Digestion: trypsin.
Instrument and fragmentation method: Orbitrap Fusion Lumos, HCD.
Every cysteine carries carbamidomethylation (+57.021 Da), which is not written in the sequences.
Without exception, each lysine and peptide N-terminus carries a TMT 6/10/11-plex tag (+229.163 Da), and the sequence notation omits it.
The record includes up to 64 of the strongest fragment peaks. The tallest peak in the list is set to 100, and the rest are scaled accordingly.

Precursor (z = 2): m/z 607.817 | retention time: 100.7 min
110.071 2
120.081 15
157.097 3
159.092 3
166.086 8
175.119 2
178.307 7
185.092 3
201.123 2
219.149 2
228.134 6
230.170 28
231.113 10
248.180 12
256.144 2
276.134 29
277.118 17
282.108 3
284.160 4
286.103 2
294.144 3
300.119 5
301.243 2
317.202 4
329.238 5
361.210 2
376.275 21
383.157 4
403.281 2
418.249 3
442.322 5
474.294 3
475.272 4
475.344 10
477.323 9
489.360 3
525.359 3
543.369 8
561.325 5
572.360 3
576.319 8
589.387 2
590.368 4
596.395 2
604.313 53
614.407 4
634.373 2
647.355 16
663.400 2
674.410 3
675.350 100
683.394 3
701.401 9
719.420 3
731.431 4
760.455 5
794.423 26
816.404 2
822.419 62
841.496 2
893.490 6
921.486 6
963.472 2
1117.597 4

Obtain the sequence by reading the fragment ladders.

Precursor (2+) at m/z 607.817: neutral mass 1213.619 Da.

We read the b series from the N-terminus, starting from a proton (1.007):
b1 317.202: +316.195 = S with the terminal +229.16
b2 418.249: +101.047 = T
b3 475.272: +57.023 = G
b4 604.313: +129.041 = E
b5 675.350: +71.037 = A
b6 822.419: +147.069 = F
b7 921.486: +99.067 = V
Between the last b ion and the whole peptide (MH+ - H2O): 275.13 = tentatively F + Q, order unknown

Result: STGEAFV[275.13], incomplete where a mass is shown.

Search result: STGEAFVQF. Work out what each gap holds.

The gap of 275.13 is QF, calculated 275.127.
Calculated mass 1213.618 Da; observed 1213.619 Da.

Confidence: almost certain
Annotation:
y1 166.086
y2 294.144
b1 317.202
b2 418.249
b3 475.272
b4 604.313
b5 675.350
b6 822.419
b7 921.486
y2-H2O 276.134
y2-NH3 277.118
a4 576.319
a5 647.355
a6 794.423
a7 893.490
VQ internal 228.134
immonium F 120.081
intact tag 230.170